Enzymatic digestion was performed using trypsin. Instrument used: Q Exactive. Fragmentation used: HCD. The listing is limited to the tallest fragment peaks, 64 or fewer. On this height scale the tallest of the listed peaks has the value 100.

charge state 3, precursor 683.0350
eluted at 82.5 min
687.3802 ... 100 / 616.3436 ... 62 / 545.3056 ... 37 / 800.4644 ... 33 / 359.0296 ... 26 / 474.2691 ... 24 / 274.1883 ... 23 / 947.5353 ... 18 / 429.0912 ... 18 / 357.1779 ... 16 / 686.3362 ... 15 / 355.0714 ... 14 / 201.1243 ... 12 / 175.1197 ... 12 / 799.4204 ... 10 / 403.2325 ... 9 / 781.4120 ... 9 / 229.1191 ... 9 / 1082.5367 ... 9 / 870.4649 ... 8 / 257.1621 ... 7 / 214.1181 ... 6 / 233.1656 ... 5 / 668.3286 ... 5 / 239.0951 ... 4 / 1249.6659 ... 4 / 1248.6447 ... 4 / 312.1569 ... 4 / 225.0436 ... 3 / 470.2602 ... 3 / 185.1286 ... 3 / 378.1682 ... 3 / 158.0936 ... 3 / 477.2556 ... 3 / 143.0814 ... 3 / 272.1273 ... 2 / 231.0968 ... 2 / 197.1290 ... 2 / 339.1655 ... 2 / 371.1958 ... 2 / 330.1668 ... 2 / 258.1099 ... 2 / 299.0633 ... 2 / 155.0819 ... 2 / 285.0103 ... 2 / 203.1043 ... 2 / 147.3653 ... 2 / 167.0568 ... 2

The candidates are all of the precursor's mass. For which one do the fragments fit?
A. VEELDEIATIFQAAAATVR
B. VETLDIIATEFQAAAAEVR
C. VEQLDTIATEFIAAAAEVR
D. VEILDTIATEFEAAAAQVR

Option C. Matched b and y ion counts: 3 for A, 9 for B, 15 for C and 3 for D.

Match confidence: 99%
Matched peaks: 143.08 is internal-AA, 158.09 is y1-NH3, 175.12 is y1, 185.13 is internal-IA, 201.12 is a2, 203.10 is internal-TE-CO, 214.12 is internal-AAA, 229.12 is b2, 231.10 is internal-TE, 257.16 is y2-NH3, 258.11 is internal-EQ, 272.13 is internal-AAE, 274.19 is y2, 312.16 is internal-LDT-H2O, 330.17 is internal-LDT, 339.17 is b3-H2O, 357.18 is b3, 371.20 is internal-EQL, 378.17 is internal-TEF, 403.23 is y3, 470.26 is b4, 474.27 is y4, 545.31 is y5, 616.34 is y6, 668.33 is b6-H2O, 686.34 is b6, 687.38 is y7, 781.41 is b7-H2O, 799.42 is b7, 800.46 is y8, 870.46 is b8, 947.54 is y9, 1082.54 is b10-H2O